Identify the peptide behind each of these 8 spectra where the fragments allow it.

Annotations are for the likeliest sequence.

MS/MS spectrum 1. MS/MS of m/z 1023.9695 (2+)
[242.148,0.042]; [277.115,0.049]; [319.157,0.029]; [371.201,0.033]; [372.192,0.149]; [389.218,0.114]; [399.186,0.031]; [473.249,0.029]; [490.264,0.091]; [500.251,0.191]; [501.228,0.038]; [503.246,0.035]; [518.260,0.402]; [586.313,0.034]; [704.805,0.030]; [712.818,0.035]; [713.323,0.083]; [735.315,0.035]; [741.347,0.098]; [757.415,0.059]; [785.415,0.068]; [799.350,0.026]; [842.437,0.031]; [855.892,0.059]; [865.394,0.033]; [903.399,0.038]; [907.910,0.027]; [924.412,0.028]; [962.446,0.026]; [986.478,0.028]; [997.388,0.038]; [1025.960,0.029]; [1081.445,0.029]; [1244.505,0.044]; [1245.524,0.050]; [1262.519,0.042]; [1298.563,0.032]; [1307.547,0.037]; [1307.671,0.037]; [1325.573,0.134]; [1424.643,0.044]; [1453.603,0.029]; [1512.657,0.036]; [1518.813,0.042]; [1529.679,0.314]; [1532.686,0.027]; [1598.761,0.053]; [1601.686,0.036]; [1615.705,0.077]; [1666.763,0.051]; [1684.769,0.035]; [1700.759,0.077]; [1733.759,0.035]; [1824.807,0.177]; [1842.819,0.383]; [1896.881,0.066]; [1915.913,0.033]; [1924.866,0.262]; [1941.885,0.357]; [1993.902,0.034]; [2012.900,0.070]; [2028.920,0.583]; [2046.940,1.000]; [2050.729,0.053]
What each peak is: b2 at 242.148 | y3 at 319.157 | b3-H2O at 371.201 | b3-NH3 at 372.192 | b3 at 389.218 | a4 at 490.264 | b4-H2O at 500.251 | b4-NH3 at 501.228 | b4 at 518.260 | b7 at 785.415 | b14-H2O++ at 799.350 | b8 at 842.437 | b15-H2O++ at 855.892 | y16++ at 903.399 | b17-H2O++ at 962.446 | y11-H2O at 1244.505 | y11 at 1262.519 | y14-NH3 at 1512.657 | y14 at 1529.679 | b14 at 1615.705 | b16-H2O at 1824.807 | b16 at 1842.819 | b17-NH3 at 1924.866 | b17 at 1941.885
Proposed sequence: QIFEPGLGMEHC[Carbamidomethyl]DTLNVS
Match confidence: secure
From protein: Calponin-1 (CNN1, P51911)
Measured neutral mass: 2045.924 Da

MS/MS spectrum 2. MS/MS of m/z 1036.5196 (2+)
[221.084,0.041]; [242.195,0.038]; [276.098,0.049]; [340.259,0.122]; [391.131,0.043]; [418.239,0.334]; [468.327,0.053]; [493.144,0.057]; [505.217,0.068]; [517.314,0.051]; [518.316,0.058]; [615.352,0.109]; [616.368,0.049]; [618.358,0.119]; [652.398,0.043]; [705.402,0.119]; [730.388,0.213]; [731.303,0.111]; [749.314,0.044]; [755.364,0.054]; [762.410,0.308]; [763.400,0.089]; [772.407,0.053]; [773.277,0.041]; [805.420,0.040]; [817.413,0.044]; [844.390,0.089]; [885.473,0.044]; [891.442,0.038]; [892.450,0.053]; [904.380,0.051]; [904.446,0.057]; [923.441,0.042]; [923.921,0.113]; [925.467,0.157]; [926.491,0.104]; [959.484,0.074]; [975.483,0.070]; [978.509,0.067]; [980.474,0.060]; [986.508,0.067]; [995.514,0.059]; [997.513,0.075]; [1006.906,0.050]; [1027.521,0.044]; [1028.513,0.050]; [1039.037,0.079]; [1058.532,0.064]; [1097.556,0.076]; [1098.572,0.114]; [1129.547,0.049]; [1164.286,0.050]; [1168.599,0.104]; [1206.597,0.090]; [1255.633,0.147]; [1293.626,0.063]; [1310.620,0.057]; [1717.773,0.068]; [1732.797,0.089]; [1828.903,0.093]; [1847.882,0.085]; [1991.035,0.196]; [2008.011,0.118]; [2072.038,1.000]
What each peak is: b3 at 340.259 | int(QM[Oxidation]D) at 391.131 | y3 at 418.239 | b4 at 468.327 | y4 at 517.314 | b5 at 615.352 | y5 at 618.358 | y6 at 705.402 | b6 at 730.388 | y7 at 762.410 | b7 at 817.413 | y17-CH4SO++ at 891.442 | b8 at 904.446 | y17++ at 923.441 | y8 at 925.467 | b9 at 975.483 | y9-H2O at 978.509 | parent-H2O++ at 1027.521 | b10-H2O at 1058.532 | y10 at 1097.556 | b11-H2O at 1129.547 | y11 at 1168.599 | y12 at 1255.633 | b12-NH3 at 1293.626 | b12 at 1310.620 | y16 at 1732.797 | parent at 2072.038
Proposed sequence: LLLQM[Oxidation]DSSATAYGSTVSK[Formyl]R
Match confidence: uncertain
Could also be: LLLQM[Oxidation]DSSATAYGSTVS[Formyl]KR, outside chance
The site of the modification is ambiguous.
From protein: Apolipoprotein B-100 (APOB, P04114)
Measured neutral mass: 2071.025 Da

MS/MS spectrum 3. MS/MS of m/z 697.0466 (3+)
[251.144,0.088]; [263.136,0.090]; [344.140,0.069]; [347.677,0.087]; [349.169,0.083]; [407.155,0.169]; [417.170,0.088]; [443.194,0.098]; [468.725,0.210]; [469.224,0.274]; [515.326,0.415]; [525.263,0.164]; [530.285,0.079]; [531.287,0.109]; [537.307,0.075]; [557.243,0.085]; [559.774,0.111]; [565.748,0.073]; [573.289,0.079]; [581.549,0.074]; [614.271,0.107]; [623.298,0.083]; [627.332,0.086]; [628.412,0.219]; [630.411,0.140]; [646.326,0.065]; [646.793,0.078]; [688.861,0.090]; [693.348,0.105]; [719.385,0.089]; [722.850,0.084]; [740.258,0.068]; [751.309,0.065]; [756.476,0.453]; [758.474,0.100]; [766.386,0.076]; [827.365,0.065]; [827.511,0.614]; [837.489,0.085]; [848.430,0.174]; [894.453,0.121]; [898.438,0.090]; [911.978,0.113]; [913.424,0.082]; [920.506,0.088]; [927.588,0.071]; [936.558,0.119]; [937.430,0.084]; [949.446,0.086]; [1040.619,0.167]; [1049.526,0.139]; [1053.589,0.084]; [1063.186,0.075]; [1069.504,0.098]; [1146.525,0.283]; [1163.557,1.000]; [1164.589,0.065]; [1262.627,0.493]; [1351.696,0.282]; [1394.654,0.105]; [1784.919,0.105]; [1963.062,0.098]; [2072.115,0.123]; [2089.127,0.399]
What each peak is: int(YEN) at 407.155 | b8++ at 468.725 | y4 at 515.326 | b9++ at 525.263 | b5 at 530.285 | b10-H2O++ at 573.289 | b11-NH3++ at 623.298 | y5 at 628.412 | b6 at 693.348 | b13-NH3++ at 722.850 | y6 at 756.476 | y7 at 827.511 | y9 at 1040.619 | b9 at 1049.526 | b10-NH3 at 1146.525 | b10 at 1163.557 | b11 at 1262.627 | parent at 2089.127
Proposed sequence: HIAAHYENLNVAQLLLNR
Match confidence: secure
From protein: Ankyrin-1 (ANK1, P16157)
Measured neutral mass: 2088.118 Da

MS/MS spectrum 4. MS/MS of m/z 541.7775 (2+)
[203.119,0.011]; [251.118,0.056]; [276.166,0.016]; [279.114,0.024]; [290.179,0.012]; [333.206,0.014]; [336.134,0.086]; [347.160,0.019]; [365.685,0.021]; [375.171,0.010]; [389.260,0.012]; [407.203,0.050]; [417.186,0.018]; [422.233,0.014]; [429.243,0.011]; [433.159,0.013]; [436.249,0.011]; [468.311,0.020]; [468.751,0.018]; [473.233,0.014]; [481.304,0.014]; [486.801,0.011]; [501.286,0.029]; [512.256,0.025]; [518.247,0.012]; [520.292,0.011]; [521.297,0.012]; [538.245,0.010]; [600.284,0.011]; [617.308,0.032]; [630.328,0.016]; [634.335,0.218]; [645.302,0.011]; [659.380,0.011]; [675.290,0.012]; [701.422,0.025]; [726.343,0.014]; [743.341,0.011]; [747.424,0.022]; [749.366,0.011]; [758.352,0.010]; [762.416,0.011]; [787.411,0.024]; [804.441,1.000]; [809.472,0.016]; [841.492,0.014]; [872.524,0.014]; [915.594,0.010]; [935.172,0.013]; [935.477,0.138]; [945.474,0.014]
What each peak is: a2 at 251.118 | y2 at 276.166 | b2 at 279.114 | b3 at 336.134 | y3 at 407.203 | y4 at 520.292 | y5-NH3 at 617.308 | y5 at 634.335 | y6 at 747.424 | y7-NH3 at 787.411 | y7 at 804.441 | y8 at 935.477
Proposed sequence: FMGLNLMTR
Match confidence: secure
From protein: Transmembrane protein 43 (TMEM43, Q9BTV4)
Measured neutral mass: 1081.540 Da

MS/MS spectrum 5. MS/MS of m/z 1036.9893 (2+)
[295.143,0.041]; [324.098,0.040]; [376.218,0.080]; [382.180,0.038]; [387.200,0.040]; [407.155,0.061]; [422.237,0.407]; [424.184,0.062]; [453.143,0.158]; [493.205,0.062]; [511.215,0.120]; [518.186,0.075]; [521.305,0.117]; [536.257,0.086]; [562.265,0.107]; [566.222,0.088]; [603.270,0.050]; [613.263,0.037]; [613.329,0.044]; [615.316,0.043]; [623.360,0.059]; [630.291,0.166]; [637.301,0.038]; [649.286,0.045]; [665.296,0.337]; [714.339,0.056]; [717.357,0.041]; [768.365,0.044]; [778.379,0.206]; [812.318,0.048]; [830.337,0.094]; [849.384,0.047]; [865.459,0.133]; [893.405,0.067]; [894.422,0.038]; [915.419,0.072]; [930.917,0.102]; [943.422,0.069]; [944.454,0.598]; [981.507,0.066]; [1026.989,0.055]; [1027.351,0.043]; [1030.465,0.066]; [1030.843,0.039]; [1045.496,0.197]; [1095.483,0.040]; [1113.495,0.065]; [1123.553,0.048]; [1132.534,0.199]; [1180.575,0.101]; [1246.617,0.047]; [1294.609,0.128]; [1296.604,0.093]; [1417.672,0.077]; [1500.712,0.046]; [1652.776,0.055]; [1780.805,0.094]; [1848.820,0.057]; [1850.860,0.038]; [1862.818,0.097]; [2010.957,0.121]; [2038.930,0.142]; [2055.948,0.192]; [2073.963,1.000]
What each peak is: b3 at 376.218 | int(WTV) at 387.200 | y3 at 422.237 | int(YC[Carbamidomethyl]E) at 453.143 | y4 at 521.305 | b4 at 536.257 | a5 at 637.301 | b5 at 665.296 | b6 at 778.379 | y15++ at 849.384 | y7 at 865.459 | b7 at 893.405 | y16++ at 930.917 | y10 at 1123.553 | y11 at 1180.575 | b16-H2O at 1780.805
Proposed sequence: LVYC[Carbamidomethyl]EIDGSGNGWTVFQK
Match confidence: secure
From protein: Fibrinogen gamma chain (FGG, P02679)
Measured neutral mass: 2071.964 Da

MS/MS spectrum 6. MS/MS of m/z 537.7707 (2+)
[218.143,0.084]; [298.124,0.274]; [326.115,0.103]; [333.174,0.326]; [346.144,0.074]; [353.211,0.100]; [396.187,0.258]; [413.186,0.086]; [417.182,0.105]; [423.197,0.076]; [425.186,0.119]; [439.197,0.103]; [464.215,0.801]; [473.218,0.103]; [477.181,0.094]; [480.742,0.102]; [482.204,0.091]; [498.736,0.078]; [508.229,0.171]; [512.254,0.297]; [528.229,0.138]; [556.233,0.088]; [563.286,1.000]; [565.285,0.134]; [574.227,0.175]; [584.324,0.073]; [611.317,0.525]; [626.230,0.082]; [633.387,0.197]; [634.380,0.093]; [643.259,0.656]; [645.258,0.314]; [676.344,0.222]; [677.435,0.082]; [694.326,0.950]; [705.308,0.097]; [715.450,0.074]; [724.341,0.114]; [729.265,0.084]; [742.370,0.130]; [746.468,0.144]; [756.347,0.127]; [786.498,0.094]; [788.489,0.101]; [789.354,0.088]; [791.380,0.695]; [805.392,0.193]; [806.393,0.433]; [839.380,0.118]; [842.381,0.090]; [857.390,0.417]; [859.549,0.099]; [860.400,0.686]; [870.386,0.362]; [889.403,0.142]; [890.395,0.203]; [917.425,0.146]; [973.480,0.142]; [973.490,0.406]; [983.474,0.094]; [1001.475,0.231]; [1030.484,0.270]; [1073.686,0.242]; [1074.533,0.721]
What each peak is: int(S[Dehydrated]PM) at 298.124 | y3 at 333.174 | int(VMD) at 346.144 | y7++ at 396.187 | int(VMDA) at 417.182 | y4 at 464.215 | int(MVMD) at 477.181 | b5 at 512.254 | y5 at 563.286 | b6 at 611.317 | y6 at 694.326 | b7-H2O at 724.341 | b7 at 742.370 | y7 at 791.380 | b8-H2O at 839.380 | y8-H2O at 842.381 | b8 at 857.390 | y8 at 860.400 | y9 at 973.480 | parent at 1074.533
Proposed sequence: TIS[Dehydrated]PMVMDAK
Match confidence: probable
From protein: Vinculin (VCL, P18206)
Measured neutral mass: 1073.527 Da

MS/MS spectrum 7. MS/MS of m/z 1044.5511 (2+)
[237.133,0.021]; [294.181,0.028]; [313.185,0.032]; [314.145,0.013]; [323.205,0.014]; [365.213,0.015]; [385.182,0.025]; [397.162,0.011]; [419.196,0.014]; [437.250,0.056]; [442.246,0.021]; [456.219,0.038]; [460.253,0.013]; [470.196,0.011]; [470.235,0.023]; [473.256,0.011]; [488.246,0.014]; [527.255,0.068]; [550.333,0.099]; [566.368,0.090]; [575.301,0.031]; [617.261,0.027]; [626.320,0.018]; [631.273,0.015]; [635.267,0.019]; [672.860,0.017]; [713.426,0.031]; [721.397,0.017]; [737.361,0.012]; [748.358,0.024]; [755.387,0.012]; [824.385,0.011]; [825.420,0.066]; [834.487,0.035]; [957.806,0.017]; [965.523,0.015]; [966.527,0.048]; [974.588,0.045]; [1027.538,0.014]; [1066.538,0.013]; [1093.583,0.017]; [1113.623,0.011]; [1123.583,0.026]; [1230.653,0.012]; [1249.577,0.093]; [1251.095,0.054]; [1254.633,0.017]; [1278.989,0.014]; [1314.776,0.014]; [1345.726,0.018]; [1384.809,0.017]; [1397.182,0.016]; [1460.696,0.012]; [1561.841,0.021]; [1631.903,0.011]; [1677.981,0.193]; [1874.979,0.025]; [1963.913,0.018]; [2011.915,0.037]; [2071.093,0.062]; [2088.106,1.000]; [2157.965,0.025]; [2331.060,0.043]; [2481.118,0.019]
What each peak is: b2 at 237.133 | y3 at 314.145 | y4 at 385.182 | b4 at 437.250 | y5 at 456.219 | y6 at 527.255 | b5 at 550.333 | y7 at 626.320 | b8 at 721.397 | y8-NH3 at 737.361 | y9 at 825.420 | b9 at 834.487 | b10 at 965.523 | b12 at 1093.583 | y13 at 1123.583 | y14 at 1254.633 | b17 at 1561.841 | parent at 2088.106
Proposed sequence: HVTVIGGGLMGAGIAQVAAATGH
Match confidence: secure
From protein: Hydroxyacyl-coenzyme A dehydrogenase, mitochondrial (HADH, Q16836)
Measured neutral mass: 2087.088 Da

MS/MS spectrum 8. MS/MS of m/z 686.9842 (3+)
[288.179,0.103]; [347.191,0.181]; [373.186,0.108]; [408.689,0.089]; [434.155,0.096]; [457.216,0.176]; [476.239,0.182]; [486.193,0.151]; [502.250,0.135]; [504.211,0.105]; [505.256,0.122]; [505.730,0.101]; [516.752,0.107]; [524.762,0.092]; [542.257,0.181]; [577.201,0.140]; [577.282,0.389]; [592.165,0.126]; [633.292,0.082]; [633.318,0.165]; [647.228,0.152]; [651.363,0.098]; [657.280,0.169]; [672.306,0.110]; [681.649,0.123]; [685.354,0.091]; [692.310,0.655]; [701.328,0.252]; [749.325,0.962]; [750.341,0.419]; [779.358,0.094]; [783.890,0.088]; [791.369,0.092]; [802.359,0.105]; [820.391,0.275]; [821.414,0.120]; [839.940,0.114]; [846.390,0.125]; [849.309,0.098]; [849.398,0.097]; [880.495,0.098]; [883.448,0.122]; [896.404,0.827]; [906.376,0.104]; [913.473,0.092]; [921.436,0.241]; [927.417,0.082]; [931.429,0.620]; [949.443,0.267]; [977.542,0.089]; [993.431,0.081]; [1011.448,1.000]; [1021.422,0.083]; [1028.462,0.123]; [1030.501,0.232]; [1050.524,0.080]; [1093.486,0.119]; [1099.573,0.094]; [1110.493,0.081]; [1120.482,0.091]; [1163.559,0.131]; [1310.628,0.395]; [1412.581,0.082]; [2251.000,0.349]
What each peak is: y3 at 347.191 | y4 at 476.239 | b9++ at 524.762 | y5 at 577.282 | y6 at 692.310 | b6 at 701.328 | y7 at 749.325 | y8 at 896.404 | b8-H2O at 931.429 | b8 at 949.443 | y9-H2O at 993.431 | b9-H2O at 1030.501 | y10-NH3 at 1093.486 | y10 at 1110.493 | b10 at 1163.559 | b11 at 1310.628
Proposed sequence: LYHSEAFTVN[Deamidated]FGDTEEAK
Match confidence: probable
Could also be: LYHSEAFTVNFGDTEEAK picked at isotope +1, outside chance
Either deamidation, or the instrument picked a heavier isotope.
From protein: Alpha-1-antitrypsin (SERPINA1, P01009)
Measured neutral mass: 2057.931 Da

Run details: The material is from Homo sapiens. Enzyme: trypsin. Acquisition was done on timsTOF Pro. Processing: isotope clusters collapsed and converted to charge 1; other peaks left as measured.